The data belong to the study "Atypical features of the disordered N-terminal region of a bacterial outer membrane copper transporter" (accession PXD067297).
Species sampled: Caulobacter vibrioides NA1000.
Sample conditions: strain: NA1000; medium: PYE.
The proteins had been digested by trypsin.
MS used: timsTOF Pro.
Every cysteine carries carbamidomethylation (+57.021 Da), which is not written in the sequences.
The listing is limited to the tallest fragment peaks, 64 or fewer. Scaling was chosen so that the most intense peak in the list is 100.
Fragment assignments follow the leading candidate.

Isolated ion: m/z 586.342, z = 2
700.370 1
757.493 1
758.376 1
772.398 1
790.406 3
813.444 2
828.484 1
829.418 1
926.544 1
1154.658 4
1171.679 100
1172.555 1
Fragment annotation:
- b6, 700.370
- y7, 757.493
- b7, 813.444
- b8, 926.544
- p, 1171.679
Top hit: REEIATLIAR
ID confidence: 90%
Not ruled out: none in contention
Modified residues: none
Monoisotopic mass: 1170.6721 Da
Share of listed intensity explained: 89%
Bonds covered: 4 of 9
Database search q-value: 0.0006
Protein match: N-succinylglutamate 5-semialdehyde dehydrogenase 1 (astD1, Q9AAL5)
Protein positions: 65-74
Species: Caulobacter vibrioides
Stretches of unproven order: R1-E3, I4-T6, A9-R10